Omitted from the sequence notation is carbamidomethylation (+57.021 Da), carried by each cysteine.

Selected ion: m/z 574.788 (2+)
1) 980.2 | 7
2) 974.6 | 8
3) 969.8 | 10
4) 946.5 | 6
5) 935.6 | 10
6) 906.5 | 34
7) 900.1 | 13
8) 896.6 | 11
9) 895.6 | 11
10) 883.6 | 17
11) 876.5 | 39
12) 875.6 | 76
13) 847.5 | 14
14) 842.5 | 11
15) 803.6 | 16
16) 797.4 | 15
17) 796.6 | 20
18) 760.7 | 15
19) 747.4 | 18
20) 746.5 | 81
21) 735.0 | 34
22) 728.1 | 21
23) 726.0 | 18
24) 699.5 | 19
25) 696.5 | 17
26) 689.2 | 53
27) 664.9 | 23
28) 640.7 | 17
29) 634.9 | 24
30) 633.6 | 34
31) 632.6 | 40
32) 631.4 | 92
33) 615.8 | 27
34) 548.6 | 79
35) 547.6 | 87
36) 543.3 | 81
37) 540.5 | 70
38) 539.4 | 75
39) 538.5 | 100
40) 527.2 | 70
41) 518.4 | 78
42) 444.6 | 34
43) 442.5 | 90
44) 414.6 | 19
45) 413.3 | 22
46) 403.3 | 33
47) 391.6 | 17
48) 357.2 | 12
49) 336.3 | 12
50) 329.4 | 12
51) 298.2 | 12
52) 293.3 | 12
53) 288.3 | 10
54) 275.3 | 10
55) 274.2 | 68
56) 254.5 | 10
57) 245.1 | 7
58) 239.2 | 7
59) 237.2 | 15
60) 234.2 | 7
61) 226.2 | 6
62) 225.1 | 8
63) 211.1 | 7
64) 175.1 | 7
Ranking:
1. [+26.0157]-ARVYDDEVR	0.60
Measured neutral mass: 1147.561 Da
Labelled peaks: {"175.1": "y1", "237.2": "b2-NH3", "274.2": "y2", "336.3": "b3-NH3", "403.3": "y3", "518.4": "y4", "631.4": "b5", "746.5": "b6", "747.4": "b6+i", "796.6": "y6", "847.5": "a7", "875.6": "b7", "876.5": "b7+i", "895.6": "y7", "946.5": "a8", "974.6": "b8"}

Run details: Sample from Arabidopsis thaliana. Protease: trypsin. MS/MS acquired on LTQ Orbitrap Velos. Fragments were measured at unit resolution, so match them within 0.5 m/z.